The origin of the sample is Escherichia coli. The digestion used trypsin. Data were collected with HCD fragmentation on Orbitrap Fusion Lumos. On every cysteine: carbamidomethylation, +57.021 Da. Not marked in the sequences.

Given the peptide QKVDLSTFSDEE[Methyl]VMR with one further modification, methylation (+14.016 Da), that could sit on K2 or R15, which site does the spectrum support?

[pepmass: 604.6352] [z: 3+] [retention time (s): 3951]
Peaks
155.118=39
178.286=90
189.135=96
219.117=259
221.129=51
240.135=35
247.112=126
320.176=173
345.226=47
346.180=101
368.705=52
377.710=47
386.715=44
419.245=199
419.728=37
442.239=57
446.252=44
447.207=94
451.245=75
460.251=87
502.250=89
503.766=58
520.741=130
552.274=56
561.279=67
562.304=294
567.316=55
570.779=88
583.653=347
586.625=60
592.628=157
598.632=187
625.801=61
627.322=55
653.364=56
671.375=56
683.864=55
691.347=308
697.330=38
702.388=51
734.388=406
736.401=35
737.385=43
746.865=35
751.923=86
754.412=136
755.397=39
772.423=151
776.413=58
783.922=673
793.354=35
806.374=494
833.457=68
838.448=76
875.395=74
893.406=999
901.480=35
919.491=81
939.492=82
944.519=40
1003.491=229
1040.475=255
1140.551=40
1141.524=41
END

Position of the modification: R15. Written out: QKVDLSTFSDEE[Methyl]VMR[Methyl]. R15, not K2, is consistent with y5 at 691.347, y6 at 806.374 and y7 at 893.406.

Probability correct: 0.90
Fragment matches: y1 = 189.135 | y2 = 320.176 | y3 = 419.245 | y4 = 562.304 | y5 = 691.347 | y5^2+ = 346.180 | y6 = 806.374 | y7 = 893.406 | y7^2+ = 447.207 | y8 = 1040.475 | y8^2+ = 520.741 | y9 = 1141.524 | b6 = 671.375 | b7 = 772.423 | b7^2+ = 386.715 | b8 = 919.491 | b8^2+ = 460.251 | b9^2+ = 503.766 | b10^2+ = 561.279 | b11^2+ = 625.801 | b12^2+ = 697.330 | b13^2+ = 746.865 | y7-H2O = 875.395 | b2-NH3 = 240.135 | b5-NH3 = 567.316 | b6-H2O = 653.364 | b7-H2O = 754.412 | b7-NH3 = 755.397 | b7-H2O^2+ = 377.710 | b8-H2O = 901.480 | b8-H2O^2+ = 451.245 | b10-H2O^2+ = 552.274 | p-H2O^3+ = 598.632